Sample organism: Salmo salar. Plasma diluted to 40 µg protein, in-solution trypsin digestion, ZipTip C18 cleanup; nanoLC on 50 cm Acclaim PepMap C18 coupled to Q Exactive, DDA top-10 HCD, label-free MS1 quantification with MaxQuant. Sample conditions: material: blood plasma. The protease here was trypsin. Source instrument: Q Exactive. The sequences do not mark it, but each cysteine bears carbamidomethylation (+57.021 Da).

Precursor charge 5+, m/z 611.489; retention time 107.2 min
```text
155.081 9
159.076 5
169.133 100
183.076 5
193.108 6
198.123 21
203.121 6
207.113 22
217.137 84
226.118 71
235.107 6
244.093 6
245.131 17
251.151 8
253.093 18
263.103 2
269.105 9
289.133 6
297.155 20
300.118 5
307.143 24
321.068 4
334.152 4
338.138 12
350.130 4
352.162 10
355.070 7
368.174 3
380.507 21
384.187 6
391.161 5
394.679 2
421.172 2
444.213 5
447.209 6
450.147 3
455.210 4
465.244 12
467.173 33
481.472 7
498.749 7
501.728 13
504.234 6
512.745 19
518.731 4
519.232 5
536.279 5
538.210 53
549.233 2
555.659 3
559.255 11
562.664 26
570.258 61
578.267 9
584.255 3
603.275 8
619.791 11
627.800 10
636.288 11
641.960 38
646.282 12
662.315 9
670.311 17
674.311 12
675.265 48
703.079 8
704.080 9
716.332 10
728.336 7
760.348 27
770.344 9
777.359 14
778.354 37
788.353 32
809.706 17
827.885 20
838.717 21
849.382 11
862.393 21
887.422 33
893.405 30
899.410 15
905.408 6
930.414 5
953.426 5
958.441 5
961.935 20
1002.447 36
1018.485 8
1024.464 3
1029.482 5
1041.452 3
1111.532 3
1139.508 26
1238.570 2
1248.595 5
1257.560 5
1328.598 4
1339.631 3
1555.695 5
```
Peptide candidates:
#1 IMPQASFDQLHMVSETVHDVLHACCK, probability 99%
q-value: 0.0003; Neutral mass: 3052.409 Da; Order not shown by the fragments: I1-M2, P3-F7, D8-L10, S14-E15, C25-K26
Marked peaks: internal AS 159.076, internal PQ-CO 198.123, internal SF-CO 207.113, a2+ 217.137, internal PQ 226.118, internal SF 235.107, internal DQ 244.093, b2+ 245.131, internal LH 251.151, internal HD 253.093, internal FD 263.103, internal HM 269.105, y2-H2O+ 289.133, internal PQA 297.155, y2+ 307.143, internal CC 321.068, y5++ 338.138, internal VHD 352.162, internal HMV 368.174, y9+++ 380.507, internal PQAS 384.187, internal FDQ 391.161, y6++ 394.679, internal ASFD 421.172, y7++ 444.213, y11+++ 447.209, y3-NH3+ 450.147, internal HDVL 465.244, y3+ 467.173, y8++ 501.728, y13+++ 519.232, y4+ 538.210, y24^5 562.664, y9++ 570.258, y10++ 619.791, internal PQASFD 646.282, y11++ 670.311, y5+ 675.265, y19+++ 760.348, y13++ 778.354, y6+ 788.353, y14++ 827.885, b15-NH3++ 849.382, y7+ 887.422, y15++ 893.405, b16-H2O++ 899.410, y16-NH3++ 953.426, y16++ 961.935, y8+ 1002.447, y9+ 1139.508, y10+ 1238.570, y11+ 1339.631, y13+ 1555.695